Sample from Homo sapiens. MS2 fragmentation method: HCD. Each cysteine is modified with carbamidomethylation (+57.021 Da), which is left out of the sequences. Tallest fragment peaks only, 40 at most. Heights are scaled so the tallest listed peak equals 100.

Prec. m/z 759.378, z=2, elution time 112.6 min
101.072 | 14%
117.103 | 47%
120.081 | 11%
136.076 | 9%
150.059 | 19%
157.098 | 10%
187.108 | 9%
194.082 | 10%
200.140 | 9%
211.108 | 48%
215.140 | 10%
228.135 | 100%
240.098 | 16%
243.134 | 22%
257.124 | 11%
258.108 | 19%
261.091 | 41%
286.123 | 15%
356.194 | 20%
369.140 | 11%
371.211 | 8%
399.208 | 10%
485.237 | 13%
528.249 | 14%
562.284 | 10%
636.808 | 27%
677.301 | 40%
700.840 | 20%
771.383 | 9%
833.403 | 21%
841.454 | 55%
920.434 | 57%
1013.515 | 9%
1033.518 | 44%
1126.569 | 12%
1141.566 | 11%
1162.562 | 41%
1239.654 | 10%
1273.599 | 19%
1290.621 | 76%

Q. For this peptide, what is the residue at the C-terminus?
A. Residue: methionine (M).

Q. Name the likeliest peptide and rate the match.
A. VQQELSRPGMLEM
Confidence in the match: 0.99

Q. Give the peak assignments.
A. 228.135 b2+, 1290.621 y11+, 920.434 y8+, 841.454 b7+, 211.108 b2-NH3+, 1033.518 y9+, 1162.562 y10+, 261.091 y2-H2O+, 677.301 y6+, 636.808 y11-H2O++, 243.134 internal EL, 833.403 y7+, 700.840 y12-H2O++, 356.194 b3+, 1273.599 y11-NH3+, 258.108 internal QE, 150.059 y1+, 240.098 internal QE-H2O, 286.123 internal PGM, 101.072 immonium Q, 528.249 internal PGMLE, 485.237 b4+, 1126.569 b10+, 257.124 internal QQ, 1239.654 b11+, 215.140 internal EL-CO, 399.208 internal PGML, 200.140 a2+

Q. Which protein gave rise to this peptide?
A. Glutathione synthetase (GSS, P48637), residues 307 to 319.

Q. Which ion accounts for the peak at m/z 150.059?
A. The signal at m/z 150.059 corresponds to y1+, namely the last residue (M), charge 1+.

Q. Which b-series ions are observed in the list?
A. b2, b3, b4, b7, b10 and b11.

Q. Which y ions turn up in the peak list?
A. y1, y6, y7, y8, y9, y10 and y11.